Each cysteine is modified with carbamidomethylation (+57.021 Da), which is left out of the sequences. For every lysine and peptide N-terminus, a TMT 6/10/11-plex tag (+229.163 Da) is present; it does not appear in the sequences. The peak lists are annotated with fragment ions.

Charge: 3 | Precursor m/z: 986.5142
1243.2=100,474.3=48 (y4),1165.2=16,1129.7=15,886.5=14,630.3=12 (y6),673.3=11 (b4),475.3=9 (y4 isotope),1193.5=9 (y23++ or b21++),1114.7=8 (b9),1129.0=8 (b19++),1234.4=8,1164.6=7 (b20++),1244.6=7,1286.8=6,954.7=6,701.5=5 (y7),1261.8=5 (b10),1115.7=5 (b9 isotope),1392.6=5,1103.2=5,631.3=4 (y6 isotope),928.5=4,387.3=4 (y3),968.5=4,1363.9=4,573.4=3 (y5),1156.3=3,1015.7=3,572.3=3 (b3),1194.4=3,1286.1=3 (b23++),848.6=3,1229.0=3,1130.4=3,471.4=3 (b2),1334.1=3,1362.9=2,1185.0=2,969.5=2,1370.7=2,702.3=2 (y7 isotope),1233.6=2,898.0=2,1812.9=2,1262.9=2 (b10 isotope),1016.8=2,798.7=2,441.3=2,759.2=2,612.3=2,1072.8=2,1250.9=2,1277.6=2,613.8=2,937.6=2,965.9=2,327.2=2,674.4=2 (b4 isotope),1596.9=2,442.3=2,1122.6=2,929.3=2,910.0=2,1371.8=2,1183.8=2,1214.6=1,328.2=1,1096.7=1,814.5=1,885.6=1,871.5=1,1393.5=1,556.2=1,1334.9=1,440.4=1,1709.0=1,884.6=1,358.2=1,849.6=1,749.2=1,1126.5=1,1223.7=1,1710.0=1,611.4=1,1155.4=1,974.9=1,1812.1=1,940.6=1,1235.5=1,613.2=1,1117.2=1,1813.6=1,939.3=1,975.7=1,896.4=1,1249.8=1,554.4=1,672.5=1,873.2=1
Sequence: QITTPTGSVFTGCEFSSNLAGVSIVR
Match probability: 0.99
Modified residues: only the fixed ones
Theoretical neutral mass: 2956.5167 Da
Matched intensity: 33%
Bonds covered: 10 of 25
Organism: Paratrimastix pyriformis
Order taken from the database: Q1-I2, P5-V9, T11-L19, I24-R26

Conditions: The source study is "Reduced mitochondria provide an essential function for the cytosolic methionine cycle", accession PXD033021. Source organism: Paratrimastix pyriformis. Sample details: material: cells; tmt channels: differential centrifugation subcellular fractions (LOPIT). Enzyme used for proteolysis: trypsin. Fragmentation: CID; instrument: Orbitrap Fusion. Fragment masses are of low resolution, good to about 0.5 m/z.